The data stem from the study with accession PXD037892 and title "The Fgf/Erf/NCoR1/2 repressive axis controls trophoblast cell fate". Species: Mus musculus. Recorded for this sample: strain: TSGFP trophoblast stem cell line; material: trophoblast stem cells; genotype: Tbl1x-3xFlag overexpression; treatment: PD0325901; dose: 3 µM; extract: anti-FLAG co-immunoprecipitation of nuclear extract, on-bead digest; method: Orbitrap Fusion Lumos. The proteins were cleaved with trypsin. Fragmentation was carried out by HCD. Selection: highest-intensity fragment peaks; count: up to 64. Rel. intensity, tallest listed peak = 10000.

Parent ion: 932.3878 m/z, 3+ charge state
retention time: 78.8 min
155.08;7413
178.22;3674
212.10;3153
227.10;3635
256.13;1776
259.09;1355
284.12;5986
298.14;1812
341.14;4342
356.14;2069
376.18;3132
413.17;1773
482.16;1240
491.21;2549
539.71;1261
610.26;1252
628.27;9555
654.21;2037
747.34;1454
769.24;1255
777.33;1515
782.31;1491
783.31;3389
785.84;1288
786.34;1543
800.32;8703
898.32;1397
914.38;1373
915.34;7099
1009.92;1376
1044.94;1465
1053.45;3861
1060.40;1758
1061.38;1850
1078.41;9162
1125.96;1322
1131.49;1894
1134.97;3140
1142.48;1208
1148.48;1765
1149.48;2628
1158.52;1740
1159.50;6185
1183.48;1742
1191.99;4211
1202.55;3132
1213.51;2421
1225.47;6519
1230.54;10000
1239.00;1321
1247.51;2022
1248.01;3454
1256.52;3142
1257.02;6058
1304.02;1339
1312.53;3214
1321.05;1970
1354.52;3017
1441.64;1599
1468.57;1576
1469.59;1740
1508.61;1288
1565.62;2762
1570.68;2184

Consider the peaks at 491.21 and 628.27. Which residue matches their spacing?
Peak-to-peak difference 137.06; matches histidine (H), residue mass 137.06.

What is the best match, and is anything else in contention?
GPEENYSRPEAPNEFYDGDHDNDK
ID confidence: confident, 99%

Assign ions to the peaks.
376.18: y3; 491.21: y4; 628.27: y5; 800.32: y7; 915.34: y8; 1078.41: y9; 539.71: y9^2; 1225.47: y10; 1354.52: y11; 1468.57: y12; 1565.62: y13; 783.31: y13^2; 1009.92: y17^2; 1053.45: y18^2; 1134.97: y19^2; 1191.99: y20^2; 1256.52: y21^2; 1321.05: y22^2; 155.08: b2; 284.12: b3; 413.17: b4; 1159.50: b10; 1230.54: b11; 1441.64: b13; 1570.68: b14; 785.84: b14^2; 610.26: y5-18; 782.31: y7-18; 898.32: y8-17; 1060.40: y9-18; 1061.38: y9-17; 1044.94: y18-17^2; 1125.96: y19-18^2; 1183.48: y20-17^2; 1247.51: y21-18^2; 1248.01: y21-17^2; 1312.53: y22-17^2; 1142.48: b10-17; 1213.51: b11-17; 777.33: b14-17^2; 256.13: a3; 1202.55: a11; 212.10: internal PN; 227.10: internal PE; 259.09: internal EE; 298.14: internal PEA; 341.14: internal PNE; 356.14: internal PEE; 482.16: internal DHDN; 786.34: b14^2+i; 1257.02: y21^2+i

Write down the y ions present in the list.
y3, y4, y5, y7, y8, y9, y10, y11, y12, y13, y17, y18, y19, y20, y21 and y22.

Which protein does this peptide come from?
Histone deacetylase 3 (Hdac3, O88895), residues 399 to 422.